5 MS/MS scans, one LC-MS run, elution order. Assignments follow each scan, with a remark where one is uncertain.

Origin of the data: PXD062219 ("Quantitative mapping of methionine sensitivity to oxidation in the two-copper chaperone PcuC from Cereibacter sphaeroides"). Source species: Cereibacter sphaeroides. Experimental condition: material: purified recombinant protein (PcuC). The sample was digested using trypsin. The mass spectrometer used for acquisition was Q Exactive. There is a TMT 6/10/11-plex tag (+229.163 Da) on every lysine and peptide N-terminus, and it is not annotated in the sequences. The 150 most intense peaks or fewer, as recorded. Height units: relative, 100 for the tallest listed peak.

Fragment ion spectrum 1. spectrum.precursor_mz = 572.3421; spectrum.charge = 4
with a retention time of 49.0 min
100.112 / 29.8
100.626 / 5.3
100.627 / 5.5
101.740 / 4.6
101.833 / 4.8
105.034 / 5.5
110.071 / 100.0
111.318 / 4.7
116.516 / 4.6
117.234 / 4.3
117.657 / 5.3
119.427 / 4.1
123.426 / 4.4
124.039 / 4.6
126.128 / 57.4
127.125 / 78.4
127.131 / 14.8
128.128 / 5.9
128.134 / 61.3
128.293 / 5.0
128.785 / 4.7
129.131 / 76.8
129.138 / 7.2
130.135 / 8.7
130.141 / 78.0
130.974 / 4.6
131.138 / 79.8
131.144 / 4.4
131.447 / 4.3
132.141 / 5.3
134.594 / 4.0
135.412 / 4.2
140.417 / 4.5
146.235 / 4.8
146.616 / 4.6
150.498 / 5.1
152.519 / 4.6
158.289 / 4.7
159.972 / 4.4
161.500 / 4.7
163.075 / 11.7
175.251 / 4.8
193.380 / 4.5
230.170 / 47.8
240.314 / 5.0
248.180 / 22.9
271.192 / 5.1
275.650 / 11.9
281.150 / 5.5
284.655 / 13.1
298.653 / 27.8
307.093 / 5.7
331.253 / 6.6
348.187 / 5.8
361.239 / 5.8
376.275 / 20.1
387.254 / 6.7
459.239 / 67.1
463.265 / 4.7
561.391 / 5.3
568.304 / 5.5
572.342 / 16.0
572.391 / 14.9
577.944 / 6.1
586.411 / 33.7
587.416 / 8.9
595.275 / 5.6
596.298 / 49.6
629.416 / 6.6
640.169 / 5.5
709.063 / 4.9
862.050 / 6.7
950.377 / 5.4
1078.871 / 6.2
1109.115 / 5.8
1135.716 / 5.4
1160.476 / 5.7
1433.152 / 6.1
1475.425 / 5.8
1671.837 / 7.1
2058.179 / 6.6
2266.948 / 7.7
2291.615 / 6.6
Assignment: GGDHVMLMGLTKPLK selected as M+2
Conf.: 70%
Not ruled out: none of these (confidence 30%)
Interpreted peaks: 110.071 H immonium, 131.138 reporter ion, 127.125 reporter ion, 130.141 reporter ion, 129.131 reporter ion, 459.239 b3, 128.134 reporter ion, 126.128 reporter ion, 596.298 b4, 230.170 cleaved tag, 586.411 y3, 298.653 b4(2+), 376.275 y1, 127.131 reporter ion, 587.416 y3+i, 130.135 reporter ion, 129.138 reporter ion, 629.416 internal GLTK, 128.128 reporter ion, 348.187 b5(2+), 568.304 a4, 132.141 reporter ion+i, 131.144 reporter ion

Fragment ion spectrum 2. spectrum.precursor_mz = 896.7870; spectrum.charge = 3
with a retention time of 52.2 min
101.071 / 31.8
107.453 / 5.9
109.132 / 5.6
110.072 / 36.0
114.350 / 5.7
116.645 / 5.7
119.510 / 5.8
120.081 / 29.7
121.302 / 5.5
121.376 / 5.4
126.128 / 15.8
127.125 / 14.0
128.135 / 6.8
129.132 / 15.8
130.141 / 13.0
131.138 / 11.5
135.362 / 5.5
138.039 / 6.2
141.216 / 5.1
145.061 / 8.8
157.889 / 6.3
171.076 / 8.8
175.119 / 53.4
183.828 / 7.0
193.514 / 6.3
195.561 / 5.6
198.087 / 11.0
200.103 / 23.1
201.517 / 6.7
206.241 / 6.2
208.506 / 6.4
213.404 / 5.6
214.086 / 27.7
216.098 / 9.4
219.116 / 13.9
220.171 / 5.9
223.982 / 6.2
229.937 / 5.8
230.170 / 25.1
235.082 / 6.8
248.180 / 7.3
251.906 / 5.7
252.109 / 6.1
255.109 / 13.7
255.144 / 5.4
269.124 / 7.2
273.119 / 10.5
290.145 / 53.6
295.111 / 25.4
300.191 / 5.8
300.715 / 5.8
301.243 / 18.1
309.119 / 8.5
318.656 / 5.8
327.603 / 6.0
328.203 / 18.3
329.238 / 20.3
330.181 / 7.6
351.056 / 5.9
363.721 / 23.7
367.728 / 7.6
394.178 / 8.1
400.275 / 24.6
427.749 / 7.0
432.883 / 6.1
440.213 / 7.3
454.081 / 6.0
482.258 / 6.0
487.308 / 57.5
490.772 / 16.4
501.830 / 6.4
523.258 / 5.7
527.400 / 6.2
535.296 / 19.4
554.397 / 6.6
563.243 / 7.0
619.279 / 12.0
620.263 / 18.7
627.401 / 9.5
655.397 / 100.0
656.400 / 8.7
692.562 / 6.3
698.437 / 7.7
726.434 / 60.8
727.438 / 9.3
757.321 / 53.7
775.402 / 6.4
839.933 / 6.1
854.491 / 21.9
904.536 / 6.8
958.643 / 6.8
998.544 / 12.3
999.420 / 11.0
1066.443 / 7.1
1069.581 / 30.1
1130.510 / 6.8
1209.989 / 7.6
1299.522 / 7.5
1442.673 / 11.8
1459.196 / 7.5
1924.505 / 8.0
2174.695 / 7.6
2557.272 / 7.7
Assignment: VASPAAQSGAIFM(ox)VIENHGASDDR
Conf.: 90%
Theoretical neutral mass: 2687.3176 Da; Precursor mass error: +8.0 ppm
Interpreted peaks: 655.397 b5, 726.434 b6, 487.308 b3, 757.321 y7, 290.145 y2, 175.119 y1, 110.072 H immonium, 101.071 Q immonium, 1069.581 b10, 120.081 F immonium, 295.111 internal FM(ox), 230.170 cleaved tag, 400.275 b2, 200.103 internal AQ, 854.491 b7, 329.238 b1, 620.263 y6, 301.243 a1, 126.128 reporter ion, 129.132 reporter ion, 127.125 reporter ion, 130.141 reporter ion, 998.544 b9, 131.138 reporter ion, 198.087 internal QS-H2O, 273.119 y2-NH3, 627.401 a5, 216.098 internal QS, 727.438 b6+i, 145.061 internal SG, 656.400 b5+i, 394.178 internal FM(ox)V, 698.437 a6, 563.243 y5, 128.135 reporter ion, 252.109 internal NH

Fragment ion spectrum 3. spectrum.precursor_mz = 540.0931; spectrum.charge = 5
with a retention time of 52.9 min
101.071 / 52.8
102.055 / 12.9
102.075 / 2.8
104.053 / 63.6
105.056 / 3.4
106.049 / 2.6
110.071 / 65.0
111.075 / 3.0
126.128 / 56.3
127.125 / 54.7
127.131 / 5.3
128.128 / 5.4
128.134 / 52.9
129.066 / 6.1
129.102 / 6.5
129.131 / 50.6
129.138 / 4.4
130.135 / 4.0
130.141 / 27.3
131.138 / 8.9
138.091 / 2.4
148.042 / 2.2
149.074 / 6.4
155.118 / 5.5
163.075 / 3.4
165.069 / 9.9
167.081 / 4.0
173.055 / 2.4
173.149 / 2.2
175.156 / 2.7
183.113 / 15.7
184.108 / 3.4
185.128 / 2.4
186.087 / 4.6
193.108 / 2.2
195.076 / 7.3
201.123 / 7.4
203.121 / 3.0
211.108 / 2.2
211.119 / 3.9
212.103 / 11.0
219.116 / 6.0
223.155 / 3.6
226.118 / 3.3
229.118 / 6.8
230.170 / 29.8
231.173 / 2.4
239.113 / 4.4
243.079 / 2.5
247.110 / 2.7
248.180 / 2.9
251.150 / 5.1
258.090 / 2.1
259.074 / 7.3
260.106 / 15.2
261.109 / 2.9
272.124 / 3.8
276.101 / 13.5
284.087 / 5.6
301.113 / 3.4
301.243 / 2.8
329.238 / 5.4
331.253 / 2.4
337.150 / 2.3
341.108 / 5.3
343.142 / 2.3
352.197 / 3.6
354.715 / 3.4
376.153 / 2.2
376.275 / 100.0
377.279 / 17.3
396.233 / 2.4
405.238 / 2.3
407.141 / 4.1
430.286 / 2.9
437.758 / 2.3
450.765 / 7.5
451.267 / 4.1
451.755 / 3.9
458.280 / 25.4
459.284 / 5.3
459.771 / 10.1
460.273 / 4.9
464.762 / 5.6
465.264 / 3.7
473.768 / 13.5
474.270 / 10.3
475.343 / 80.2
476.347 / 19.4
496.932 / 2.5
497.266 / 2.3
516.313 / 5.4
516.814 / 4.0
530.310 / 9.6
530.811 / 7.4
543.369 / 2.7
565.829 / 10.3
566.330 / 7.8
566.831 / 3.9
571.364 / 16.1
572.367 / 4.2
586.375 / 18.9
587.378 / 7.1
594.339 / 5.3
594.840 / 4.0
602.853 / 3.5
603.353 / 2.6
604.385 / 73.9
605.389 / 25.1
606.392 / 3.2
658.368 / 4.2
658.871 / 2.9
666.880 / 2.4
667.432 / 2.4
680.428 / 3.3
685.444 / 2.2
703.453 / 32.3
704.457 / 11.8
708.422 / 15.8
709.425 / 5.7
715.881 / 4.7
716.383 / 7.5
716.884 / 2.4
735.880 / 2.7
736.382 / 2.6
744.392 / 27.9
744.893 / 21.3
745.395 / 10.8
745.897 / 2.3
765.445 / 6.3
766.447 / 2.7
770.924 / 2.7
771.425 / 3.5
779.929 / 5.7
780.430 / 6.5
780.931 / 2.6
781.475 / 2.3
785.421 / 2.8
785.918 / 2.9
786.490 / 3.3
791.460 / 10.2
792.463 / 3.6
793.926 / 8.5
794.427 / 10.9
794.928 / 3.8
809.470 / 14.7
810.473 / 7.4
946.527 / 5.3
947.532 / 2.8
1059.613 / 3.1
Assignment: VELHTHLAGQDGVM(ox)QMVEVK selected as M+1
Conf.: 75%
Not ruled out: VELHTHLAGQDGVMQM(ox)VEVK selected as M+1 (confidence 20%)
Interpreted peaks (first sequence): 376.275 y1, 475.343 y2, 604.385 y3, 110.071 H immonium, 104.053 M immonium, 126.128 reporter ion, 127.125 reporter ion, 128.134 reporter ion, 101.071 Q immonium, 129.131 reporter ion, 703.453 y4, 230.170 cleaved tag, 744.392 b12(2+), 130.141 reporter ion, 458.280 b2, 605.389 y3+i, 744.893 b12(2+)+i, 476.347 y2+i, 586.375 y3-H2O, 377.279 y1+i, 571.364 b3, 708.422 b4, 260.106 internal QM, 809.470 b5, 276.101 internal M(ox)Q, 473.768 b6(2+), 102.055 E immonium, 704.457 y4+i, 794.427 b13(2+)+i, 745.395 b12(2+)+2i, 474.270 b6(2+)+i, 565.829 b8(2+), 791.460 b5-H2O, 530.310 b7(2+), 131.138 reporter ion, 793.926 b13(2+), 566.330 b8(2+)+i, 716.383 b11(2+)+i, 201.123 internal VE-CO, 530.811 b7(2+)+i, 810.473 b5+i, 587.378 y3-H2O+i, 229.118 internal VE, 129.066 internal AG, 219.116 internal VM(ox)-CO, 709.425 b4+i, 464.762 b6-H2O(2+), 128.128 reporter ion, 329.238 b1, 594.339 b9(2+), 946.527 b6, 459.284 b2+i, 127.131 reporter ion, 251.150 internal LH, 715.881 b11(2+), 186.087 internal GQ, 129.138 reporter ion, 239.113 internal HT, 572.367 b3+i, 658.368 b10(2+), 407.141 internal M(ox)QM, 594.840 b9(2+)+i, 130.135 reporter ion, 211.119 internal HT-CO, 566.831 b8(2+)+2i, 272.124 internal DGV, 794.928 b13(2+)+2i, 465.264 b6-H2O(2+)+i, 792.463 b5-H2O+i, 223.155 internal LH-CO, 352.197 internal LHT, 301.113 internal GQD, 354.715 b4(2+), 105.056 M immonium+i, 680.428 a4, 606.392 y3+2i, 1059.613 b7, 111.075 H immonium+i, 785.918 b13-NH3(2+)+i, 430.286 a2, 658.871 b10(2+)+i, 261.109 internal QM+i, 301.243 a1, 785.421 b13-NH3(2+), 102.075 Q immonium+i, 947.532 b6+i, 543.369 a3, 247.110 internal VM(ox), 735.880 b12-NH3(2+), 736.382 b12-NH3(2+)+i, 231.173 cleaved tag+i, 185.128 internal LA, 173.055 internal DG, 396.233 b5-H2O(2+), 716.884 b11(2+)+2i, 781.475 a5, 405.238 b5(2+), 745.897 b12(2+)+3i, 211.108 internal VE-H2O, 685.444 y4-H2O

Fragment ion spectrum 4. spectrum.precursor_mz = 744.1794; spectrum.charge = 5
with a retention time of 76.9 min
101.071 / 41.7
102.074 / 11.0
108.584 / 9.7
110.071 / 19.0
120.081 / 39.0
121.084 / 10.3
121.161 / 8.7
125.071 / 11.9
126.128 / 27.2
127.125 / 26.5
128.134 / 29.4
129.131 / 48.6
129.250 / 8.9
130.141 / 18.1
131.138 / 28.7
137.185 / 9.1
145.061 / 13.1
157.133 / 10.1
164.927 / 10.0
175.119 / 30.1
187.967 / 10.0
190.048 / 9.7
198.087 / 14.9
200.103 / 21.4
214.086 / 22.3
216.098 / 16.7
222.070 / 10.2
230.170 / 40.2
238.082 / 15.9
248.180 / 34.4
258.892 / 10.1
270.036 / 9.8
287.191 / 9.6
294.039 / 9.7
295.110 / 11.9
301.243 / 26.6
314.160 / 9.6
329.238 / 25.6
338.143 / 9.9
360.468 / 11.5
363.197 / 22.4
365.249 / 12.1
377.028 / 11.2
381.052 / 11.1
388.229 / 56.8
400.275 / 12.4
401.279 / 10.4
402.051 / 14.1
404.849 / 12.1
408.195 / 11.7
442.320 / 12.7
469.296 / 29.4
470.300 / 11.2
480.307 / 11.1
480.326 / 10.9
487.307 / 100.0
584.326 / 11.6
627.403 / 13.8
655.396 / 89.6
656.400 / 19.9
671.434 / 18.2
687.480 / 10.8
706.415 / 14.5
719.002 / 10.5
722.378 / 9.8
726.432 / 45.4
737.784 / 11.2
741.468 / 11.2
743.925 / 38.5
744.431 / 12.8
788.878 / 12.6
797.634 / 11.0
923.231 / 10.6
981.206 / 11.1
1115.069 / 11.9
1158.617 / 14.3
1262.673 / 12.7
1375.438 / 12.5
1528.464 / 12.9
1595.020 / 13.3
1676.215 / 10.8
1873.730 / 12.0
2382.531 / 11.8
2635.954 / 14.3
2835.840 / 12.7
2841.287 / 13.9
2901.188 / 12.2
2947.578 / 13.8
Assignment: VASPAAQSGAIFM(ox)VIENHGASDDRLVSAATDAAAR selected as M+2
Conf.: 50%
Not ruled out: VASPAAQSGAIFM(ox)VIEN(deam)HGASDDRLVSAATDAAAR selected as M+1 (confidence 10%); none of these (confidence 40%)
Interpreted peaks (first sequence): 487.307 b3, 655.396 b5, 388.229 y4, 129.131 reporter ion, 726.432 b6, 101.071 Q immonium, 230.170 cleaved tag, 120.081 F immonium, 175.119 y1, 469.296 b3-H2O, 128.134 reporter ion, 131.138 reporter ion, 126.128 reporter ion, 301.243 a1, 127.125 reporter ion, 329.238 b1, 656.400 b5+i, 110.071 H immonium, 130.141 reporter ion, 216.098 internal SGA, 198.087 internal SGA-H2O, 627.403 a5, 400.275 b2, 408.195 internal IFM(ox), 470.300 b3-H2O+i, 121.084 F immonium+i

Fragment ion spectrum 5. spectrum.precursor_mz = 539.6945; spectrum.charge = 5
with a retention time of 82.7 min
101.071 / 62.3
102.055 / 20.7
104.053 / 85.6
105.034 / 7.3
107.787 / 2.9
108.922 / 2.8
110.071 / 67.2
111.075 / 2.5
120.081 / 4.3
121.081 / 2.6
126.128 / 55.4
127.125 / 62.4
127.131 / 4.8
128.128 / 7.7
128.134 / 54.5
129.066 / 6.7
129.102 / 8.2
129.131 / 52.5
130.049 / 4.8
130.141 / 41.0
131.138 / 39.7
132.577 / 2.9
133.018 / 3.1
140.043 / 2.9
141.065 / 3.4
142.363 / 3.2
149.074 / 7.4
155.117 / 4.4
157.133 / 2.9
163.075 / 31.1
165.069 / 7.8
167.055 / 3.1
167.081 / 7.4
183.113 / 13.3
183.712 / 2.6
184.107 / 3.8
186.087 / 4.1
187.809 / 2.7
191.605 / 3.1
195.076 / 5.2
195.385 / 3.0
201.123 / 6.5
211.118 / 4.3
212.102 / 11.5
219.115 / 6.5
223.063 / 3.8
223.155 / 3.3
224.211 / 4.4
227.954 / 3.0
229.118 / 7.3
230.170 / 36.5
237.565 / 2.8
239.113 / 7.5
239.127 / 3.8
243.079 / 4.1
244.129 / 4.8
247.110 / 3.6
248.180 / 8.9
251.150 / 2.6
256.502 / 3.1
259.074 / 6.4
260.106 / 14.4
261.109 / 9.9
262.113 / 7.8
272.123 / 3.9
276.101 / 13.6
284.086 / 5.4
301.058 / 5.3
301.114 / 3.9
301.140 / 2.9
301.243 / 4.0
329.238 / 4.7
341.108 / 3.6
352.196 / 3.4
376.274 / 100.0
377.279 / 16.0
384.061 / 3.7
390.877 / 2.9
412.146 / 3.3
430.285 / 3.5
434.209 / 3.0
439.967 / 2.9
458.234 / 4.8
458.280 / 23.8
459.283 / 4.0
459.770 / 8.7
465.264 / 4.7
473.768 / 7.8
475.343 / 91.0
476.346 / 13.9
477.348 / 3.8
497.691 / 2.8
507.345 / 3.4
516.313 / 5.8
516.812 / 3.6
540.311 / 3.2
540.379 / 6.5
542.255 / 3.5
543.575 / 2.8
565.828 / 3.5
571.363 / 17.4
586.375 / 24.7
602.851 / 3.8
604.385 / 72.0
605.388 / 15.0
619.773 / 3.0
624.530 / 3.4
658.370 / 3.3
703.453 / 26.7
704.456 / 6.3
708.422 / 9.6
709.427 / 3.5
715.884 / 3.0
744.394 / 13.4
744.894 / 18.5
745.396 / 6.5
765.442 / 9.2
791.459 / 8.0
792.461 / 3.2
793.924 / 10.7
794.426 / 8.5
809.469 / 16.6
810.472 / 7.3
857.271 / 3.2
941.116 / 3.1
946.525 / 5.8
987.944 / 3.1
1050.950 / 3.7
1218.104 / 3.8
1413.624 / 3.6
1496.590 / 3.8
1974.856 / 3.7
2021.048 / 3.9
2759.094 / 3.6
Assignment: VELHTHLAGQDGIMQMVEVK selected as M+1
Conf.: 85%
Not ruled out: VELHTHLAGQDGIMQ(deam)MVEVK (confidence 15%)
Theoretical neutral mass: 2692.4446 Da
Interpreted peaks (first sequence): 376.274 y1, 475.343 y2, 104.053 M immonium, 604.385 y3, 110.071 H immonium, 127.125 reporter ion, 101.071 Q immonium, 126.128 reporter ion, 128.134 reporter ion, 129.131 reporter ion, 130.141 reporter ion, 131.138 reporter ion, 230.170 cleaved tag, 703.453 y4, 586.375 y3-H2O, 458.280 b2, 102.055 E immonium, 744.894 y11-H2O(2+), 571.363 b3, 809.469 b5, 377.279 y1+i, 605.388 y3+i, 260.106 internal MQ, 476.346 y2+i, 744.394 b12(2+), 708.422 b4, 791.459 b5-H2O, 473.768 b6(2+), 128.128 reporter ion, 239.113 internal HT, 229.118 internal VE, 810.472 b5+i, 129.066 internal AG, 745.396 y11-H2O(2+)+i, 201.123 internal VE-CO, 704.456 y4+i, 946.525 b6, 127.131 reporter ion, 329.238 b1, 211.118 internal HT-CO, 186.087 internal GQ, 301.243 a1, 459.283 b2+i, 301.114 internal GQD, 477.348 y2+2i, 709.427 b4+i, 430.285 a2, 565.828 b8(2+), 352.196 internal LHT, 223.155 internal LH-CO, 658.370 b10(2+), 792.461 b5-H2O+i, 715.884 b11(2+), 251.150 internal LH, 111.075 H immonium+i